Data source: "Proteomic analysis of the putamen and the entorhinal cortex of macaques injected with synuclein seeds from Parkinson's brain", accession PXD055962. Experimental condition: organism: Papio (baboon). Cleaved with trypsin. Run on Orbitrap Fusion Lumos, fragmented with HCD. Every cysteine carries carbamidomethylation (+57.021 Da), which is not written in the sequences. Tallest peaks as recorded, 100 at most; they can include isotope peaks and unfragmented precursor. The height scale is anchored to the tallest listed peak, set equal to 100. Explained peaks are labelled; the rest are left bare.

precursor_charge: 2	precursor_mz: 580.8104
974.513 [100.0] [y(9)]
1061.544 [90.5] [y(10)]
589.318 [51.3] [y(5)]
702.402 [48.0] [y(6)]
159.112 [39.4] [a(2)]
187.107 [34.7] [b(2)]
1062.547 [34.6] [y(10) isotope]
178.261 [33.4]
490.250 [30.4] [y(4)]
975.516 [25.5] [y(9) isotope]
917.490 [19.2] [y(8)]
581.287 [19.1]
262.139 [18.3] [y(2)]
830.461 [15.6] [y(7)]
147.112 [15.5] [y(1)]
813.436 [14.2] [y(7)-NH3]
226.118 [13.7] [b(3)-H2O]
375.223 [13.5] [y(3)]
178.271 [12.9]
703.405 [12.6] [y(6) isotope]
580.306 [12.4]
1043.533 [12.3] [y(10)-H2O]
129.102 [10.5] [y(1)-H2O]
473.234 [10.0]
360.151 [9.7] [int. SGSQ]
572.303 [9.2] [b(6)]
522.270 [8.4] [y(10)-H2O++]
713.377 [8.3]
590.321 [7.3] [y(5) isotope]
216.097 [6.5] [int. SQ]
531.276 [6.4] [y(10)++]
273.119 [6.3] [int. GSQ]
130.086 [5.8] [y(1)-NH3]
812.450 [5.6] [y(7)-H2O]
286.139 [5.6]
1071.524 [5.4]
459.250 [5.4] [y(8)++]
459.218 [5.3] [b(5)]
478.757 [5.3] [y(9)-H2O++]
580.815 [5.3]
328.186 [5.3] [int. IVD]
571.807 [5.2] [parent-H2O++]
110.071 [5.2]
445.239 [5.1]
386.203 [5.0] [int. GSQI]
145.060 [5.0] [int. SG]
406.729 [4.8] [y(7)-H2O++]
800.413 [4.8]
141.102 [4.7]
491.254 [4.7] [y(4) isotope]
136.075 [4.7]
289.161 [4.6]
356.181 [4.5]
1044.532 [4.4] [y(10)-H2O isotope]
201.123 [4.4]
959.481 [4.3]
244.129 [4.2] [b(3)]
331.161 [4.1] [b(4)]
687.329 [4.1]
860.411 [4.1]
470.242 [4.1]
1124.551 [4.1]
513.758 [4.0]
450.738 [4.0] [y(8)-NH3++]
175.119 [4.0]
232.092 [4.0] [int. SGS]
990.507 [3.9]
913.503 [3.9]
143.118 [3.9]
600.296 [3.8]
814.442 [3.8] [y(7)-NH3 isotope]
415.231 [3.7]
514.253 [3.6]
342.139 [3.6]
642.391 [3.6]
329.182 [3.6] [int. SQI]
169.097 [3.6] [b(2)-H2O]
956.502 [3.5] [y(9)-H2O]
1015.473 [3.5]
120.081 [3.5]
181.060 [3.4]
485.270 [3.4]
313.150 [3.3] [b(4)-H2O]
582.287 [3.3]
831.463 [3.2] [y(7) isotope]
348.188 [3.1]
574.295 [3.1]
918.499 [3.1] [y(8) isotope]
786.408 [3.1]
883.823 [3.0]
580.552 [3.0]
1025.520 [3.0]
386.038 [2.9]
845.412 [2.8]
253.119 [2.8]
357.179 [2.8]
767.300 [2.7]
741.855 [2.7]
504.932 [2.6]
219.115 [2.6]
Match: VSGSQIVDIDK
Chance of being right: 99%
Lower-ranked matches: -
Formula: C49H85N13O19
Theoretical neutral mass: 1159.6085 Da
Explained intensity: 74%
Bond coverage: 10 of 10
Protein: Gamma-aminobutyric acid receptor-associated protein-like 2 (GABARAPL2, A0A096MVY1)
Position in protein: 36-46
Residues whose order the peaks leave open: none